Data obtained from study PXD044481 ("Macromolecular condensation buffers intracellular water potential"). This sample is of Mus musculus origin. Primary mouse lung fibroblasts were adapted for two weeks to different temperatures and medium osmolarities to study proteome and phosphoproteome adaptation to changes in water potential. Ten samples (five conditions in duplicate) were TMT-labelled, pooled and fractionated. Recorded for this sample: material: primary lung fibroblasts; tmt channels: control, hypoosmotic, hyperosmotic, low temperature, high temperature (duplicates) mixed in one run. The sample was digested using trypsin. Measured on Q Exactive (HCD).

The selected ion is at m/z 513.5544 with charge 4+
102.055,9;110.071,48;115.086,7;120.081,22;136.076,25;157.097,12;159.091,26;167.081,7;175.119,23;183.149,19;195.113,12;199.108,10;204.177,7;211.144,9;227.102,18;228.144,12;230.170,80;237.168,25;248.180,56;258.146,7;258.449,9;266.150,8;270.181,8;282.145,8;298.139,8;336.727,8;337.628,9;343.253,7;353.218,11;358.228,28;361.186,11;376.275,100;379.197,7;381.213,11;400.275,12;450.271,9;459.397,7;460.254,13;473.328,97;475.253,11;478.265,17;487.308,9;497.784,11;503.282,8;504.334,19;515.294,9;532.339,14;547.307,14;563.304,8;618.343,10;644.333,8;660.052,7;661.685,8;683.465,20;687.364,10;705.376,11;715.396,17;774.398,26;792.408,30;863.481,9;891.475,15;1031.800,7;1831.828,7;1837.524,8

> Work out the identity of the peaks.
136.076 = immonium Y; 230.170 = intact tag; 237.168 = y2++; 282.145 = internal-PPS; 358.228 = b2; 376.275 = y1; 379.197 = internal-PPPS; 381.213 = internal-SVPP; 473.328 = y2; 478.265 = internal-PPPSV; 532.339 = y8++; 618.343 = b4; 683.465 = y4; 687.364 = b5-H2O; 705.376 = b5; 774.398 = b6-H2O; 792.408 = b6; 863.481 = a7; 891.475 = b7

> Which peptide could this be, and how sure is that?
[TMT6plex]-AGPYSSVPPPSVPLPK[TMT6plex] 99%

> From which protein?
Nucleolar and coiled-body phosphoprotein 1 (Nolc1, E9Q5C9), residues 295 to 310.